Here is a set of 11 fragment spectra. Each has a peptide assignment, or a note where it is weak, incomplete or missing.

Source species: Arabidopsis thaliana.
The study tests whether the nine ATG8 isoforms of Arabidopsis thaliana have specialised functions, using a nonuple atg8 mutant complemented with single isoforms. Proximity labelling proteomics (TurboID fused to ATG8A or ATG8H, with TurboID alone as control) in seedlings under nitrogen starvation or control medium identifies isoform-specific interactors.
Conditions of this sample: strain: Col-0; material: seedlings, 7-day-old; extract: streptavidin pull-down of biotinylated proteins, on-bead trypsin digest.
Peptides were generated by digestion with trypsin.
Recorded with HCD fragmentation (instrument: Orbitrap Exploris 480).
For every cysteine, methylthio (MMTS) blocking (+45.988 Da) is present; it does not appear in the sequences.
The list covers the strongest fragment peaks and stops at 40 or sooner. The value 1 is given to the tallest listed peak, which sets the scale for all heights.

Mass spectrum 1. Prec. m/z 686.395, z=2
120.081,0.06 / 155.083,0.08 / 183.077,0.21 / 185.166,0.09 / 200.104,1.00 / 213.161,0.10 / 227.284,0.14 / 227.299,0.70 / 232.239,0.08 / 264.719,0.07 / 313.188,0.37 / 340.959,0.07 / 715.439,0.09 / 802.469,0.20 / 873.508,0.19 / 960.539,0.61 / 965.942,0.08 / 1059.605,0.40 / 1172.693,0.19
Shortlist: {"AQIVSASIAGDIVK": "90%"}
Modifications: none; Theoretical neutral mass: 1370.7769 Da; Explained intensity: 73%; Backbone bonds with an ion: 6 of 13; Observed mass: 1370.775 Da
Peak annotations: b2 at 200.104 | y10 at 960.539 | y11 at 1059.605 | b3 at 313.188 | b2-NH3 at 183.077 | y8 at 802.469 | y12 at 1172.693 | y9 at 873.508 | internal IV at 213.161 | internal IV-CO at 185.166 | y7 at 715.439

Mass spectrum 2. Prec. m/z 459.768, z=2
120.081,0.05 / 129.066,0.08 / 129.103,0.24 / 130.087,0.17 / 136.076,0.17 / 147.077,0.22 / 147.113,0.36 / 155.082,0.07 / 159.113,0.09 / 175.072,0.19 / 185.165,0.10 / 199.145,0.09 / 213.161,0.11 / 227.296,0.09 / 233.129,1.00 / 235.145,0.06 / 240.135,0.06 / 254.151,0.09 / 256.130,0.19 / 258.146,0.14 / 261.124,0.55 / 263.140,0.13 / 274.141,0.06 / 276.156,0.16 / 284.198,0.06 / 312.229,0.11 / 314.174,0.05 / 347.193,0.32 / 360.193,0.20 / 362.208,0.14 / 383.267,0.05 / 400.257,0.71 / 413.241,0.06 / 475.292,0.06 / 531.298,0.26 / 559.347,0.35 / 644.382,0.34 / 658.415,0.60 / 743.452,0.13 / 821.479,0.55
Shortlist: {"PYVVLAEK": "99%"}
Modifications: none; Theoretical neutral mass: 917.5222 Da; Explained intensity: 69%; Backbone bonds with an ion: 6 of 7; Observed mass: 917.521 Da
Peak annotations: a2 at 233.129 | y6 at 658.415 | y7 at 821.479 | b2 at 261.124 | y1 at 147.113 | y5 at 559.347 | y3 at 347.193 | y1-H2O at 129.103 | b3 at 360.193 | y1-NH3 at 130.087 | imm. Y at 136.076 | y2 at 276.156 | internal YVV at 362.208 | y2-H2O at 258.146 | internal YV at 263.140 | internal VVL at 312.229 | internal VL at 213.161 | internal VL-CO at 185.165 | internal VV at 199.145 | internal YV-CO at 235.145 | internal VLA at 284.198 | internal VLAE at 413.241 | internal YVVL at 475.292 | internal VVLA at 383.267 | internal LAE at 314.174

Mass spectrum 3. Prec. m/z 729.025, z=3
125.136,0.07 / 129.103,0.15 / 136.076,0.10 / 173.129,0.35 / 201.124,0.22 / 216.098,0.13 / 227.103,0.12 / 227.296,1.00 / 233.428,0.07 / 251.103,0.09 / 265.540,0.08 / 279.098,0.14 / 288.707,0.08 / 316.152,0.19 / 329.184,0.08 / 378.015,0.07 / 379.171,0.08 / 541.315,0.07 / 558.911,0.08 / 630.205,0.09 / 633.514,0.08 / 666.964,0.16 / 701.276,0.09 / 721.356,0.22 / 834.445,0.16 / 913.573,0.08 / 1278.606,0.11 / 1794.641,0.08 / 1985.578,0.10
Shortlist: {"SLDYVSQISDNQINDTMLK isolated at M+1": "90%"}
Modifications: none; Theoretical neutral mass: 2183.0416 Da; Explained intensity: 37%; Backbone bonds with an ion: 5 of 18; Observed mass: 2184.053 Da (M+1 peak)
Peak annotations: a2 at 173.129 | b2 at 201.124 | y6 at 721.356 | b3 at 316.152 | y7 at 834.445 | y1-H2O at 129.103 | y11 at 1278.606 | imm. Y at 136.076 | internal SQI at 329.184

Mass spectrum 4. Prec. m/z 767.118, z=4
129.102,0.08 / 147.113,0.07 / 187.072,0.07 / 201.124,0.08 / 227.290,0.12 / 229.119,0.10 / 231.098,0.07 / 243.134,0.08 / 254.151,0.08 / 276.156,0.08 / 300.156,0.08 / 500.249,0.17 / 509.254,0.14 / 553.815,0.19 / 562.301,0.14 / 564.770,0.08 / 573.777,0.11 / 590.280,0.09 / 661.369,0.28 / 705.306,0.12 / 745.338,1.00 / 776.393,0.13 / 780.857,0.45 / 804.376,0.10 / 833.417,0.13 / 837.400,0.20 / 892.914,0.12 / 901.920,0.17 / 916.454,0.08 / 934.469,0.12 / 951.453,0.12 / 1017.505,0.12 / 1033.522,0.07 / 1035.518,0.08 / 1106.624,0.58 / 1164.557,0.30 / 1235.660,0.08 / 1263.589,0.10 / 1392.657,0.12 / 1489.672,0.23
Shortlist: {"RYEIVN[+0.9840]GTTEVELAPEDDTKVDQGEEK": "99%"}
Modifications: deamidation on N6; Theoretical neutral mass: 3064.4360 Da; Explained intensity: 77%; Backbone bonds with an ion: 17 of 26; Observed mass: 3064.443 Da
Peak annotations: y13++ at 745.338 | y14++ at 780.857 | b10 at 1164.557 | b5 at 661.369 | y13 at 1489.672 | y15++ at 837.400 | y16++ at 901.920 | b4 at 562.301 | b9-H2O++ at 509.254 | b6 at 776.393 | b7 at 833.417 | y17++ at 951.453 | y16-H2O++ at 892.914 | b8 at 934.469 | b9-H2O at 1017.505 | b12 at 1392.657 | y6 at 705.306 | b10-H2O++ at 573.777 | internal EV at 229.119 | y7 at 804.376 | y5 at 590.280 | internal EV-CO at 201.124 | b8-H2O at 916.454 | y1-H2O at 129.102 | y2 at 276.156 | b9 at 1035.518 | internal EI at 243.134 | internal TE at 231.098 | y1 at 147.113 | internal GE at 187.072 | y9 at 1033.522

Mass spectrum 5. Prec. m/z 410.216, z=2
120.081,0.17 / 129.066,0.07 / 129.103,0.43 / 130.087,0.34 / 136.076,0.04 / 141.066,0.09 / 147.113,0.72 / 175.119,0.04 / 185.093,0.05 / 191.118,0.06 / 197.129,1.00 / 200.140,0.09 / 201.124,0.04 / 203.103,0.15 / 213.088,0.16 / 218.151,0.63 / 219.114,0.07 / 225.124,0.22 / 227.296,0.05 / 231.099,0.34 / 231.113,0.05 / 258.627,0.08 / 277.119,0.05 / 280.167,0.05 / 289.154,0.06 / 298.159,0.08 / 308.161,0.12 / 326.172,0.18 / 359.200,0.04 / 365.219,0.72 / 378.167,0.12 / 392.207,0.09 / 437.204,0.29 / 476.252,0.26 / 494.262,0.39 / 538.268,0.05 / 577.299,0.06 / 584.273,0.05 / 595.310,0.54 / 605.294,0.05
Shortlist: not identified
Observed mass: 818.417 Da

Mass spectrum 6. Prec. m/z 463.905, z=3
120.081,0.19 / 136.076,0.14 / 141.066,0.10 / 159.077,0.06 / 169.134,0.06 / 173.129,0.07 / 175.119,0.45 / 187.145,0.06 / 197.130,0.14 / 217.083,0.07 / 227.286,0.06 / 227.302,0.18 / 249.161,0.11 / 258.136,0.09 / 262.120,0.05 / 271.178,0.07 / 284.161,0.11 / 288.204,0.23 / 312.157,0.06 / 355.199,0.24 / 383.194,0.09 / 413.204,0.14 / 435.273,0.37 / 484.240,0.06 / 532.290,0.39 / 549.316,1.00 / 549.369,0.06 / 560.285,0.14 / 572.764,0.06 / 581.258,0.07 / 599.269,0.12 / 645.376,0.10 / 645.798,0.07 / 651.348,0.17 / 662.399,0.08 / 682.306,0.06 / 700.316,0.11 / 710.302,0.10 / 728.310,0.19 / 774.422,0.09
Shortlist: {"ADTLT[-18.0106]DEINFLR": "25%", "ADT[-18.0106]LTDEINFLR": "25%", "ADTLTD[-18.0106]EINFLR": "15%", "AD[-18.0106]TLTDEINFLR": "15%"}
Observed mass: 1388.693 Da
Peak annotations under the best match: y4 at 549.316 | y1 at 175.119 | y4-NH3 at 532.290 | y3 at 435.273 | y2 at 288.204 | imm. F at 120.081 | b7 at 728.310 | internal LT[-18.0106] at 197.130 | internal DTLT[-18.0106] at 413.204 | b6 at 599.269 | a7 at 700.316 | y5-NH3 at 645.376 | b7-H2O at 710.302 | b4-H2O at 383.194 | y6-NH3 at 774.422 | y5 at 662.399 | b6-H2O at 581.258 | internal DT at 217.083 | y2-NH3 at 271.178 | internal LT[-18.0106]-CO at 169.134 | internal LT[-18.0106]D at 312.157 | a2 at 159.077 | b5 at 484.240 | internal NF at 262.120

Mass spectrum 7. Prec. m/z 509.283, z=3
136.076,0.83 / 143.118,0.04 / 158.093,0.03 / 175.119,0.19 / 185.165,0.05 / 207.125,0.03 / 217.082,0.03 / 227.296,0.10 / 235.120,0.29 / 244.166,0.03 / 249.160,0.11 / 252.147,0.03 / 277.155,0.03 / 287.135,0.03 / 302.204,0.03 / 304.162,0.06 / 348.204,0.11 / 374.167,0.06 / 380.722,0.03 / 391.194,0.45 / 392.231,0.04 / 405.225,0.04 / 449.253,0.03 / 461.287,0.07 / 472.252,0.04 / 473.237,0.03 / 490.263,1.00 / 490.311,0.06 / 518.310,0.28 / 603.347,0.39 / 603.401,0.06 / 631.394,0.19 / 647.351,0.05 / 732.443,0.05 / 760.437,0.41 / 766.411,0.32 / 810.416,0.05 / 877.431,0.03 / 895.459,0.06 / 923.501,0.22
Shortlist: {"PHLIGIEYIVSER": "99%"}
Modifications: none; Theoretical neutral mass: 1524.8300 Da; Explained intensity: 91%; Backbone bonds with an ion: 11 of 12; Observed mass: 1524.827 Da
Peak annotations: y4 at 490.263 | imm. Y at 136.076 | y3 at 391.194 | b7 at 760.437 | y5 at 603.347 | y6 at 766.411 | b2 at 235.120 | b5 at 518.310 | b8 at 923.501 | y1 at 175.119 | b6 at 631.394 | b3 at 348.204 | internal YI-CO at 249.160 | b4 at 461.287 | y3-NH3 at 374.167 | a6 at 603.401 | a5 at 490.311 | y7 at 895.459 | y2 at 304.162 | a7 at 732.443 | y4-H2O at 472.252 | internal SE at 217.082 | y2-NH3 at 287.135 | y4-NH3 at 473.237 | b7++ at 380.722 | a2 at 207.125 | internal YI at 277.155 | y1-NH3 at 158.093

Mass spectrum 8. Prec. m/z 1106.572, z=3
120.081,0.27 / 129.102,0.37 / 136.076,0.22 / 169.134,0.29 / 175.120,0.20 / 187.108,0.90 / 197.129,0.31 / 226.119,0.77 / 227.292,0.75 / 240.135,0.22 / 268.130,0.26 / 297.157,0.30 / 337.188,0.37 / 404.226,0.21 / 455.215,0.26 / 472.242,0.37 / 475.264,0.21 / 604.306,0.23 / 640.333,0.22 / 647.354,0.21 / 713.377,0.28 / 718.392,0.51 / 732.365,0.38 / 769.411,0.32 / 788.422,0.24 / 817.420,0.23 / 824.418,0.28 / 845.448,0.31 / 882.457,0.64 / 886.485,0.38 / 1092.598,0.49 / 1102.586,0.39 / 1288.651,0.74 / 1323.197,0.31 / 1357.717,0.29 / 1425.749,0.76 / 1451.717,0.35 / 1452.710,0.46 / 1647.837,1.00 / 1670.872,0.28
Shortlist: {"AK[+43.0058]PEEVSVPIFTSLEPVYGEGSLLQEATQR": "20%", "[+43.0058]-AKPEEVSVPIFTSLEPVYGEGSLLQEATQR": "10%"}
Observed mass: 3316.694 Da
Peak annotations under the best match: y15 at 1647.837 | b2-NH3 at 226.119 | y12 at 1288.651 | y13 13C at 1452.710 | y10 at 1102.586 | y6 at 732.365 | y13 at 1451.717 | y7 at 845.448 | b15 at 1670.872 | y15++ at 824.418 | imm. F at 120.081 | internal PEEV at 455.215 | y5 at 604.306 | imm. Y at 136.076 | y4 at 475.264 | y3 at 404.226 | y1 at 175.120

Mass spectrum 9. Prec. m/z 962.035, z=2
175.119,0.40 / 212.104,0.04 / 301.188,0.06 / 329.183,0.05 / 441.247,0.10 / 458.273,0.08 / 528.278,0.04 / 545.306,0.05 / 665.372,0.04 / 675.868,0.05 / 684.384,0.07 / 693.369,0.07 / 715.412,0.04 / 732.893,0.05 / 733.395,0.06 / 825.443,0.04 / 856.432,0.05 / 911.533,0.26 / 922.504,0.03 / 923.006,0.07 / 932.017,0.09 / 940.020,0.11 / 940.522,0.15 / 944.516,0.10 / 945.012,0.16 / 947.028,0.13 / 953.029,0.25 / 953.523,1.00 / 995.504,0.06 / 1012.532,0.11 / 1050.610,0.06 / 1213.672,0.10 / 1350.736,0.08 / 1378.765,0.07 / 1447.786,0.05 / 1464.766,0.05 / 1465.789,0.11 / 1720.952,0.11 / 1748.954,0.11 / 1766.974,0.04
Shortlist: {"ATGVLNHYRPVAVSPSVR": "99%"}
Modifications: none; Theoretical neutral mass: 1922.0486 Da; Explained intensity: 81%; Backbone bonds with an ion: 10 of 17; Observed mass: 1922.055 Da
Peak annotations: precursor-NH3++ at 953.523 | y1 at 175.119 | y9 at 911.533 | precursor-H2O++ at 953.029 | b17 at 1748.954 | a17 at 1720.952 | b14 at 1465.789 | b9 at 1012.532 | y11-NH3 at 1213.672 | y4-NH3 at 441.247 | y12-NH3 at 1350.736 | y4 at 458.273 | b13 at 1378.765 | y12++ at 684.384 | b7 at 693.369 | b14++ at 733.395 | y10-NH3 at 1050.610 | a4 at 301.188 | b9-NH3 at 995.504 | y13-NH3 at 1464.766 | y5 at 545.306 | b8 at 856.432 | b14-H2O at 1447.786 | y12-NH3++ at 675.868 | b4 at 329.183 | y13-NH3++ at 732.893 | b3-H2O at 212.104 | y7 at 715.412 | a7 at 665.372 | b16++ at 825.443 | y5-NH3 at 528.278

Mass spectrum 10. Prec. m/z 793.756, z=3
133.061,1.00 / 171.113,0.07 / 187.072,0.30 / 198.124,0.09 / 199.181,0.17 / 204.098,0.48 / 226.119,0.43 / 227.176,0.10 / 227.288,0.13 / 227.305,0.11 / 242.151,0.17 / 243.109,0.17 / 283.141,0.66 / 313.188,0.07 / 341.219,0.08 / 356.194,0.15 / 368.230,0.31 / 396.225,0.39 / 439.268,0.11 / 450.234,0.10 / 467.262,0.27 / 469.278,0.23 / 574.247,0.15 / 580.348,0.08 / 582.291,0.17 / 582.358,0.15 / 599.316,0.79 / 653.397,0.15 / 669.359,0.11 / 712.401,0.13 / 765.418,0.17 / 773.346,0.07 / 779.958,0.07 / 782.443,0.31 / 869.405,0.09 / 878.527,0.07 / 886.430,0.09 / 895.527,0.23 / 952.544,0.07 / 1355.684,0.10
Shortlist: {"LLNQLAEIGNSSDLQALPQGLAN": "99%"}
Modifications: none; Theoretical neutral mass: 2378.2442 Da; Explained intensity: 82%; Backbone bonds with an ion: 13 of 22; Observed mass: 2378.246 Da
Peak annotations: y1 at 133.061 | y6 at 599.316 | internal PQG at 283.141 | y2 at 204.098 | internal PQ at 226.119 | internal LPQG at 396.225 | b7 at 782.443 | y2-NH3 at 187.072 | internal PQGLA at 467.262 | b8 at 895.527 | b4 at 469.278 | internal QL at 242.151 | y6-NH3 at 582.291 | internal NQ at 243.109 | b7-NH3 at 765.418 | a2 at 199.181 | y4-H2O at 356.194 | b6 at 653.397 | b5 at 582.358 | y7 at 712.401 | b2 at 227.176 | b13 at 1355.684 | internal PQ-CO at 198.124 | b3 at 341.219 | b9 at 952.544 | internal QLA at 313.188 | internal IG at 171.113

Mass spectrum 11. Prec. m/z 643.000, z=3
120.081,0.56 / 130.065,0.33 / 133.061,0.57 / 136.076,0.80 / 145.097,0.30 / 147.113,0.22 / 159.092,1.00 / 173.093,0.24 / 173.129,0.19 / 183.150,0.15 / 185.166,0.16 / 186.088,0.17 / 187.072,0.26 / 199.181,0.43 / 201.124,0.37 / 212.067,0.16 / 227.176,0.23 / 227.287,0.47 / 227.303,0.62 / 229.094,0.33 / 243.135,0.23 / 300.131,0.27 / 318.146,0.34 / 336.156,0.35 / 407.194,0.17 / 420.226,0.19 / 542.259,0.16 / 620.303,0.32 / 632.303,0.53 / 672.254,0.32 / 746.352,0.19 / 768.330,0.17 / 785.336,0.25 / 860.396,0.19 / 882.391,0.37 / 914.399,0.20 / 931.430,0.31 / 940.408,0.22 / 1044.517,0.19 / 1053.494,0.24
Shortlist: {"ILVNAWWLANNPN[+0.9840]SWK": "95%"}
Modifications: deamidation on N13; Theoretical neutral mass: 1925.9788 Da; Explained intensity: 31%; Backbone bonds with an ion: 8 of 15; Observed mass: 1925.978 Da
Peak annotations: imm. W at 159.092 | y5 at 632.303 | a2 at 199.181 | y8 at 931.430 | internal ANN at 300.131 | b2 at 227.176 | y1 at 147.113 | y8-NH3 at 914.399 | y7 at 860.396 | y6 at 746.352 | y9 at 1044.517 | y3 at 420.226